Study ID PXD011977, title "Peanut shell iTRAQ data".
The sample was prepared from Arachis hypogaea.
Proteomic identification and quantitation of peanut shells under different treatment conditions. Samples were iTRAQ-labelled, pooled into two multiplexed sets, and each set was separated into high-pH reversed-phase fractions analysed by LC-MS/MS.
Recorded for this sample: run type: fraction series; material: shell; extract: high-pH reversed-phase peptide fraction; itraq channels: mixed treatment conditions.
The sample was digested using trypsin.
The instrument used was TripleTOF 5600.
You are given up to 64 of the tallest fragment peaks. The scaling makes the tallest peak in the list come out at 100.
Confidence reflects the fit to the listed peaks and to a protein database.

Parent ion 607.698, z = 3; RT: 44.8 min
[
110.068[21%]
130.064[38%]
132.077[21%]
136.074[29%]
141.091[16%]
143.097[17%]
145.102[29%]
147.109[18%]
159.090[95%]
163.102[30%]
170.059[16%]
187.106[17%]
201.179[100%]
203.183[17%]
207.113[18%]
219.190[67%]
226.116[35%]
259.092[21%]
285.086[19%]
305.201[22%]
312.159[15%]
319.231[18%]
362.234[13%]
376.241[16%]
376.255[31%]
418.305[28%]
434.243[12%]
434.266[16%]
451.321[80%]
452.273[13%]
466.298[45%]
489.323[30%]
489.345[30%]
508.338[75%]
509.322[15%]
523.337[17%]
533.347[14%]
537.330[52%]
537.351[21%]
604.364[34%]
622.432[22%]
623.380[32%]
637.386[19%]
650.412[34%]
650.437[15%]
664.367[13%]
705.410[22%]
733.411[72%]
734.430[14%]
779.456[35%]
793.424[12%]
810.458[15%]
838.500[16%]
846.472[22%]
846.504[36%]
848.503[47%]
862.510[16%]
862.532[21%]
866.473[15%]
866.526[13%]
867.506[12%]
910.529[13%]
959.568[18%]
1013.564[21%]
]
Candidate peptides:
#1 (itraq8)-ALDELLPQWK(itraq8), probability 99%
Theoretical neutral mass: 1820.0657 Da
Intensity explained: 23%
Cleavages seen: 7 of 9
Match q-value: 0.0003
Observed mass: 1820.072 Da
Fragment ions: 159.090 W immonium, 376.255 b1+, 451.321 y1+, 604.364 b3+, 637.386 y2+, 705.410 a4+, 733.411 b4+, 846.472 b5+, 862.510 y4+, 959.568 b6+